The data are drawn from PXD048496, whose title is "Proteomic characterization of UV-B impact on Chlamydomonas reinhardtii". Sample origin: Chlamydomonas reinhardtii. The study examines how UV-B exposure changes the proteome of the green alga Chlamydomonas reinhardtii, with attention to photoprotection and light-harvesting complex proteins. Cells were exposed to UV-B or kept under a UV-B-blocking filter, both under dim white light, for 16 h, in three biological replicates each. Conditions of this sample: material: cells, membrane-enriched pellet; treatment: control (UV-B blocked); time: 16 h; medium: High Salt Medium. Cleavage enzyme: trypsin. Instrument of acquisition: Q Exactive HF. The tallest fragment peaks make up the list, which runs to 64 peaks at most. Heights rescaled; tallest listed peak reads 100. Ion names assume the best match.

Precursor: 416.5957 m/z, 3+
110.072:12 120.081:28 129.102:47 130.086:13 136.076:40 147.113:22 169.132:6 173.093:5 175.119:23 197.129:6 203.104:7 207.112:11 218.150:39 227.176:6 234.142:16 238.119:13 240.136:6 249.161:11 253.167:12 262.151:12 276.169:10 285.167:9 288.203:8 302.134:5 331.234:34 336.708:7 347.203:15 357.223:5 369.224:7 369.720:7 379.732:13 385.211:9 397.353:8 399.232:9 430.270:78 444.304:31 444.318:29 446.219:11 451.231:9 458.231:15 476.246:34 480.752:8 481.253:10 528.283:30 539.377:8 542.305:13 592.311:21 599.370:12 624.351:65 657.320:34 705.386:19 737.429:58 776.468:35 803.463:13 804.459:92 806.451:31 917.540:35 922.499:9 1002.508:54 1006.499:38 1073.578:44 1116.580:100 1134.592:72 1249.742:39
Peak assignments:
mz,ion
147.113,y1
218.150,y2
331.234,y3
444.318,y4
276.169,b2
705.386,b6
804.459,b7
917.540,b8
129.102,y1-H2O
130.086,y1-NH3
776.468,a7
302.134,int VDS
120.081,imm F
Ranking: {"FKKVDSVIIAK": "near certain"}
Intensity explained: 27%; Backbone bonds with an ion: 6 of 10; Organism: Chlamydomonas reinhardtii; Observed mass: 1246.765 Da; Order not fixed by the main ion series: F1-K2, K3-S6